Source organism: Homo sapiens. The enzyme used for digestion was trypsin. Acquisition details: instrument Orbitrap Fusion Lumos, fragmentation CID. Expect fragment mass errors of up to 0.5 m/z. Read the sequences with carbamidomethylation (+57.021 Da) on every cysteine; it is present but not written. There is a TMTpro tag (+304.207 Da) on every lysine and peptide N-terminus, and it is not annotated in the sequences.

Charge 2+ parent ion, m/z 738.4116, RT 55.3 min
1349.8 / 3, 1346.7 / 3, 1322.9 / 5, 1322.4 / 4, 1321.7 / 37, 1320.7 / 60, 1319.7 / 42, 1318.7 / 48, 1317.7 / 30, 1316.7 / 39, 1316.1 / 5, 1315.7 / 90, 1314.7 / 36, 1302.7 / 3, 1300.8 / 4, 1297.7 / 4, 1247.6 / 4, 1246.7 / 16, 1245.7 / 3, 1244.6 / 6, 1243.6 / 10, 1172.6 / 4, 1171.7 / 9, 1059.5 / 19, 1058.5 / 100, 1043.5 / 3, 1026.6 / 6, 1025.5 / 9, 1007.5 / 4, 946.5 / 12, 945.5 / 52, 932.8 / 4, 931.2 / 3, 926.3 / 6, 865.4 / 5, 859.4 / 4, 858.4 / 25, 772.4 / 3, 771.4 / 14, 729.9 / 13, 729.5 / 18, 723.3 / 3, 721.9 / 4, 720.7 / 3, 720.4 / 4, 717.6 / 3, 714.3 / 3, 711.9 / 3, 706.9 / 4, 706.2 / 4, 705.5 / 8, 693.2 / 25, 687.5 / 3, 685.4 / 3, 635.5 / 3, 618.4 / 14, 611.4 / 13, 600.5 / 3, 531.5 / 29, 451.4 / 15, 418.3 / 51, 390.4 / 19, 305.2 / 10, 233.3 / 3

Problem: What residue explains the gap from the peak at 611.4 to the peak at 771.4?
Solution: Delta = 160.0; match: cysteine (C) with carbamidomethylation (residue mass 160.0).

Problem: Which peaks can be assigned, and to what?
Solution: 390.4 a(1), 418.3 b(1), 451.4 y(1), 531.5 b(2), 600.5 b(3)-H2O, 611.4 y(2), 618.4 b(3), 687.5 b(4)-H2O, 705.5 b(4), 729.5 prec-H2O++, 771.4 y(3), 772.4 y(3) iso1, 858.4 y(4), 859.4 y(4) iso1, 865.4 b(5), 945.5 y(5), 946.5 y(5) iso1, 1007.5 b(6)-H2O, 1025.5 b(6), 1026.6 b(6) iso1, 1058.5 y(6), 1059.5 y(6) iso1

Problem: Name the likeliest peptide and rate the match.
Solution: ILSSCCK
Conf.: 99%

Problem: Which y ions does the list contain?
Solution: y1, y2, y3, y4, y5 and y6.